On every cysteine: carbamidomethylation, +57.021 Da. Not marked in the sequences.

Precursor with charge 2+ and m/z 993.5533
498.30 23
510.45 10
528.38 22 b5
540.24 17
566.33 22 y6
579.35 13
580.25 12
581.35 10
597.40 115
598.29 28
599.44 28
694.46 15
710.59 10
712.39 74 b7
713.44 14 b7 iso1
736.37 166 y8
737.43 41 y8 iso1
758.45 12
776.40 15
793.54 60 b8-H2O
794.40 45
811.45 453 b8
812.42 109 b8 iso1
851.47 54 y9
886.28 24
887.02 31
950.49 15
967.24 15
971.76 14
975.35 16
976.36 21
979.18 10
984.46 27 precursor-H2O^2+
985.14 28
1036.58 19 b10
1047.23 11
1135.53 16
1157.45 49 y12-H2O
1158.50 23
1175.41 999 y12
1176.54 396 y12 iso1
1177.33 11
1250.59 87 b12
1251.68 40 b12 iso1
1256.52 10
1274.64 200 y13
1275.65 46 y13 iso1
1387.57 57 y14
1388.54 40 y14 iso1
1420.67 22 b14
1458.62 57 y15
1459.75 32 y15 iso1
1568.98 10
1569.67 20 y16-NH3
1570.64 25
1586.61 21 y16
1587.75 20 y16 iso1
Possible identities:
1. TLGKQALVPQVDGLTSGSSK, 0.99
PTMs: none
Calculated mass: 1985.0793 Da
Precursor error: +6.4 ppm
Intensity explained: 83%
Source protein: Lipoprotein (lp_1812, F9UPF5)
Residues: 99-118
Residues whose order the peaks leave open: T1-K4, P9-Q10, G13-L14, T15-K20

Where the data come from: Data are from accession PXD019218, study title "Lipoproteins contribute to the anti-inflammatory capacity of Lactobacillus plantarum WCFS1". The sample originates from Lactiplantibacillus plantarum WCFS1. Lactobacillus plantarum WCFS1 wild type and its lgt (prolipoprotein diacylglyceryl transferase) deletion mutant were compared by proteomics of culture supernatant proteins. The aim was to see how loss of lipoprotein acylation changes the secreted proteins, including release of lipoproteins. Sample details: strain: WCFS1; material: culture supernatant proteins; medium: chemically defined medium; extract: TCA precipitation, SDS-PAGE gel slices; genotype: lgt deletion mutant; fraction: gel slice 5. The digesting enzyme was trypsin. These are CID spectra acquired on LTQ Orbitrap. Low-resolution MS/MS; allow 0.5 m/z on fragment masses.